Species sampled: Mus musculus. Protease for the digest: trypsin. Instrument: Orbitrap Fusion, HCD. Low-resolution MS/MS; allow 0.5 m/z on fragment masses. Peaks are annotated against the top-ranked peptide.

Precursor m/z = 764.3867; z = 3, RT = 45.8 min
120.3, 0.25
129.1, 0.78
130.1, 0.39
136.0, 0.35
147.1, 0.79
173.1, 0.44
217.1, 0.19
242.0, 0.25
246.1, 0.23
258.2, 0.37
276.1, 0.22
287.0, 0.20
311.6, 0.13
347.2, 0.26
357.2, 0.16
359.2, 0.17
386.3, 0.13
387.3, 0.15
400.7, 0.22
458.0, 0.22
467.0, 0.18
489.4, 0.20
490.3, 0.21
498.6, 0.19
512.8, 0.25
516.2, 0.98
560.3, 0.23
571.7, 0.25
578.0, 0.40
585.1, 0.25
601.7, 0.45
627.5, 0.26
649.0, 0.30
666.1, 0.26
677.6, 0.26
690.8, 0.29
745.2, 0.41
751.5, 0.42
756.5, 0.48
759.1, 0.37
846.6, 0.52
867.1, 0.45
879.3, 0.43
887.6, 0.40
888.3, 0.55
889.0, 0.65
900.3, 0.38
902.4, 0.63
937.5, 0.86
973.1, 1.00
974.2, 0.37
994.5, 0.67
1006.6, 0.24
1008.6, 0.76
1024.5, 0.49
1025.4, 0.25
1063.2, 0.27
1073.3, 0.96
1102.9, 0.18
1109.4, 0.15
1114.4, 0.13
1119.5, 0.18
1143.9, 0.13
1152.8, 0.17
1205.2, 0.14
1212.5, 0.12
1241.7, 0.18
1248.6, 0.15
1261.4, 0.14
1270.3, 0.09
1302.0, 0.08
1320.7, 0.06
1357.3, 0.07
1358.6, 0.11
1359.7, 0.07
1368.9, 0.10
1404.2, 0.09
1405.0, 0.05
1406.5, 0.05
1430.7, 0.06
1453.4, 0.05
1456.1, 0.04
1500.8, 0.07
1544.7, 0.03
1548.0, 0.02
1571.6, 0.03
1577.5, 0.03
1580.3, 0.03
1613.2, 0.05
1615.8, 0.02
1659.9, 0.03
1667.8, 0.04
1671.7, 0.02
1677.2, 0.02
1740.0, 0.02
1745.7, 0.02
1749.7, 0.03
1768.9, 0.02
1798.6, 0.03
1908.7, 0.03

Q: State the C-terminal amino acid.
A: Lysine, i.e. K.

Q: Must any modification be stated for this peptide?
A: No, none to report.

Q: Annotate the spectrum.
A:
147.1  y1+
276.1  y2+
347.2  y3+
489.4  y5+
560.3  y6+
888.3  y16++
994.5  y18++
516.2  b4+
400.7  b6++
745.2  b12++
578.0  b14+++
902.4  b15++
601.7  b15+++
937.5  b16++
973.1  b17++
649.0  b17+++
1008.6  b18++
1073.3  b19++
129.1  y1-H2O+
287.0  b2-NH3+
1358.6  b11-NH3+
1359.7  b11-NH3+ iso1

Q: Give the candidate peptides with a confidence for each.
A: FRPDQRFLEEGNLEAAAAEK
Probability: 99%
Also possible: none close

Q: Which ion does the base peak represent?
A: Ion: b17++. m/z: 973.1. Corresponds to the first 17 residues (FRPDQRFLEEGNLEAAA), charge 2+.

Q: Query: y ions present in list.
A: y1, y2, y3, y5, y6, y16 and y18.